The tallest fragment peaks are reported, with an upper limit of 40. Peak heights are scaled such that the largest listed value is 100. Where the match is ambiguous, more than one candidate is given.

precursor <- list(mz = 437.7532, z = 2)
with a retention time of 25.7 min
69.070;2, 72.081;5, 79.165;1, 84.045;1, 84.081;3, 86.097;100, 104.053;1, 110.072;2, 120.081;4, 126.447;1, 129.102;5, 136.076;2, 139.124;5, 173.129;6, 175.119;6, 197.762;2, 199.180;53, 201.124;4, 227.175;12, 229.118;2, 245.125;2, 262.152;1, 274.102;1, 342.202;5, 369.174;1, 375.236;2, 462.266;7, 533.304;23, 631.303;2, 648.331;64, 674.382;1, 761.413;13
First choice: ILDASISR, probability 0.99
Mass error: -0.2 ppm
Backbone bonds with an ion: 7 of 7
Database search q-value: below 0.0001
Protein: Bilirubin oxidase (SMACR_07604, A0A8S9A408)
Organism: Sordaria macrospora
Residues whose order the peaks leave open: none
Peaks accounted for: L/I immonium at 86.097; SI-CO internal at 173.129; y1 at 175.119; a2 at 199.180; SI internal at 201.124; b2 at 227.175; LD internal at 229.118; y2-NH3 at 245.125; y2 at 262.152; DAS internal at 274.102; b3 at 342.202; y3 at 375.236; y4 at 462.266; y5 at 533.304; y6-NH3 at 631.303; y6 at 648.331; y7 at 761.413

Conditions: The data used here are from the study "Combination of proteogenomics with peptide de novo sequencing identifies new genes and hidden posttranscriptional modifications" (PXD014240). The sample material stems from Sordaria macrospora. The digestion used trypsin.